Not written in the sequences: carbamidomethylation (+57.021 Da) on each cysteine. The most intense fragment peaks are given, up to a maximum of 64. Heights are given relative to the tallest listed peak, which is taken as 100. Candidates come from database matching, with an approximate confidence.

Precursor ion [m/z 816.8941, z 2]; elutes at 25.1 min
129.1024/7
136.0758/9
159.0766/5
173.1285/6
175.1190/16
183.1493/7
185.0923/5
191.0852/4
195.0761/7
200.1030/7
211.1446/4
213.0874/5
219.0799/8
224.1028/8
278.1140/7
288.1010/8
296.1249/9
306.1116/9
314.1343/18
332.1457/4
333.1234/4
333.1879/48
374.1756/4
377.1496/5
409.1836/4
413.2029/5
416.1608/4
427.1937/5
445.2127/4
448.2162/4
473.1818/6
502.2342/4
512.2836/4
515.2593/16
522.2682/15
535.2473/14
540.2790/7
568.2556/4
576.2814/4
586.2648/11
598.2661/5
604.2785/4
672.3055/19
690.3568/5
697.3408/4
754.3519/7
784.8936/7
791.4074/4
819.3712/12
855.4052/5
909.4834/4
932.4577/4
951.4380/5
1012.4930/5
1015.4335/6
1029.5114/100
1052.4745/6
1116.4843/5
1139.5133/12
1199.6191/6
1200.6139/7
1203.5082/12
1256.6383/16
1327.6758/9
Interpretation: GTM(+15.99)AGGLPLFHSDGTR [0.99]
PTMs: oxidation on M3
Organism: Aliivibrio salmonicida
Observed mass: 1631.774 Da
Order not shown by the fragments: G1-T2, G6-L7, G14-T15
Assignments: 175.1190 is y1, 333.1879 is y3, 448.2162 is y4, 535.2473 is y5, 672.3055 is y6, 819.3712 is y7, 932.4577 is y8, 1029.5114 is y9, 515.2593 is y9++, 1199.6191 is y11, 1256.6383 is y12, 1327.6758 is y13, 159.0766 is b2, 306.1116 is b3, 377.1496 is b4, 604.2785 is b7, 1012.4930 is y9-NH3, 288.1010 is b3-H2O, 416.1608 is b5-H2O, 427.1937 is b6-CH4SO, 473.1818 is b6-H2O, 540.2790 is b7-CH4SO, 586.2648 is b7-H2O, 278.1140 is a3, 576.2814 is a7, 784.8936 is precursor-CH4SO++, 183.1493 is int(LP-CO), 191.0852 is int(M(+15.99)A-CO), 211.1446 is int(LP), 219.0799 is int(M(+15.99)A), 333.1234 is int(M(+15.99)AGG), 1200.6139 is y11 iso1

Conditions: Source species: Aliivibrio salmonicida LFI1238. Sample details: strain: LFI1238; medium: minimal medium with 1% beta-chitin as sole carbon source; time: mid-exponential phase. Proteolytic enzyme: trypsin. Instrument: Q Exactive, HCD.